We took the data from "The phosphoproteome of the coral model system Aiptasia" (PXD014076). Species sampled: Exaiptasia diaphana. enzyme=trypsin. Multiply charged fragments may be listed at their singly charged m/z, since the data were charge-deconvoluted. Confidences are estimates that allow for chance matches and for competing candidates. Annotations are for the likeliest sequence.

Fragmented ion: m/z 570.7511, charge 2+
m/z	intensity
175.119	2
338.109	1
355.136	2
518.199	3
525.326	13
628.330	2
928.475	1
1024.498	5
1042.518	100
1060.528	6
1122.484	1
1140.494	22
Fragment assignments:
mz,ion
175.119,y1+ +R
525.326,y4+ +PPR
928.475,y9-H3PO4+
518.199,b7-H3PO4+
1140.494,precursor+
Top hit: GGGGGYS(ph)PPRR
Estimated probability: 0.90
Not ruled out: none in contention
Modifications: phosphorylation on S7; Molecular formula: C44H70N17O17P; Theoretical neutral mass: 1139.4873 Da; Bonds covered: 2 of 10; Measured neutral mass: 1139.488 Da; Residues the ladder does not order: G1-S7, P8-R10